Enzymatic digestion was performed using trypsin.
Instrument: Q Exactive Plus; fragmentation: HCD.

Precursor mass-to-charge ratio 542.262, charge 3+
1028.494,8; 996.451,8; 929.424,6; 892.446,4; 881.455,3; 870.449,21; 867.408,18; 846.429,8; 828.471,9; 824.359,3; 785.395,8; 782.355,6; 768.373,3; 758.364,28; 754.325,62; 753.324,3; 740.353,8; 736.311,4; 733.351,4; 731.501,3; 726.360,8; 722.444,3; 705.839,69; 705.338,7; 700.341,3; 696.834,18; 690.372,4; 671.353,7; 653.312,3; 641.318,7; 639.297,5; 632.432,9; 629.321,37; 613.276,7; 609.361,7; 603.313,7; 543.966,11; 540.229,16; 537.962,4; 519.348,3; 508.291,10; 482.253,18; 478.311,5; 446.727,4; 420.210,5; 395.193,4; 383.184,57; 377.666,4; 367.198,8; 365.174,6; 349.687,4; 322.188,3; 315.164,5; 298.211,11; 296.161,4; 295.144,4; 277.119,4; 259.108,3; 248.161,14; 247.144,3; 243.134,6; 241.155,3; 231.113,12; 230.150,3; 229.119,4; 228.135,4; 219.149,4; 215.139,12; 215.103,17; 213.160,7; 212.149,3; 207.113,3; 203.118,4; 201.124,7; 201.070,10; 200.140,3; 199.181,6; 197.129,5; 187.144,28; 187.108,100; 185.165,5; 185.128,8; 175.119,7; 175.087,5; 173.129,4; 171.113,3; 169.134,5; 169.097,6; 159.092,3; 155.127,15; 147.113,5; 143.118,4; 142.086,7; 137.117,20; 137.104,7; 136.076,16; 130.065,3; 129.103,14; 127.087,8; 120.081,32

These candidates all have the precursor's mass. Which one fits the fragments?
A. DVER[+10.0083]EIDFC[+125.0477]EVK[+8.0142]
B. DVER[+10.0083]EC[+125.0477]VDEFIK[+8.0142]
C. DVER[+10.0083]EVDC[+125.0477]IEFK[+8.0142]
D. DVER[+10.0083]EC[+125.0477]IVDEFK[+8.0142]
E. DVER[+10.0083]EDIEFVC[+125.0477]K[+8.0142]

Option E. Matched ions (b and y): 7 for A, 5 for B, 5 for C, 5 for D and 14 for E.

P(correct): 99%
Identified fragments: 120.081 -> immonium F; 137.117 -> y1-H2O; 155.127 -> y1; 187.108 -> a2; 201.124 -> int. VE-CO; 215.103 -> b2; 215.139 -> int. IE-CO; 219.149 -> int. FV-CO; 229.119 -> int. VE; 243.134 -> int. IE; 247.144 -> int. FV; 259.108 -> int. EF-H2O; 277.119 -> int. EF; 296.161 -> int. ER[+10.0083]; 315.164 -> y4(2+); 365.174 -> y2-H2O; 377.666 -> b6(2+); 383.184 -> y2; 482.253 -> y3; 540.229 -> int. ER[+10.0083]ED; 629.321 -> y4; 639.297 -> b5; 641.318 -> y9(2+); 696.834 -> y10-H2O(2+); 705.839 -> y10(2+); 736.311 -> b6-H2O; 740.353 -> y5-H2O; 754.325 -> b6; 758.364 -> y5; 867.408 -> b7; 996.451 -> b8